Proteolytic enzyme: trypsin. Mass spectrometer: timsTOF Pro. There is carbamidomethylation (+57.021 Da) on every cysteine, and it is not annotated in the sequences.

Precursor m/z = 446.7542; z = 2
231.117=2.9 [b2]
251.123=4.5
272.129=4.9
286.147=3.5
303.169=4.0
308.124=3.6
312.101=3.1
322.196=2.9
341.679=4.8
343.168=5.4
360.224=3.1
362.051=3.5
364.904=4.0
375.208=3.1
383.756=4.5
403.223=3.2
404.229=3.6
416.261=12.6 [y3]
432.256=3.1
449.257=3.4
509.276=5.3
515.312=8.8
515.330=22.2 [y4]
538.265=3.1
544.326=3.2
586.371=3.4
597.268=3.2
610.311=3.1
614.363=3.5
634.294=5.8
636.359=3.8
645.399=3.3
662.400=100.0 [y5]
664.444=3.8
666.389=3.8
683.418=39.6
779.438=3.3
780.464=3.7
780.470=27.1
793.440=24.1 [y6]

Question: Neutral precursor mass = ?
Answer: The neutral mass is 891.494 Da, from (m/z − 1.00728) × 2.

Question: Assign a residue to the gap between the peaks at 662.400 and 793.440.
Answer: Taking the difference yields 131.040, in agreement with methionine (M), residue mass 131.040.

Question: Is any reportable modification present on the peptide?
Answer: No modifications to list.

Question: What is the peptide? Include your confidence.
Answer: VMFVIQR [high]

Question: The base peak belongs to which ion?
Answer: The peak at m/z 662.400 comes from y5, that is, the last 5 residues (FVIQR), charge 1+.

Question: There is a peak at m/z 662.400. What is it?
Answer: Peak m/z 662.400 -> y5: the last 5 residues (FVIQR), charge 1+.

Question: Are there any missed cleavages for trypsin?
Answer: Count: 0.

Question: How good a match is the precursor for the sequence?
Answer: -6.9 ppm, based on a calculated m/z of 446.7573.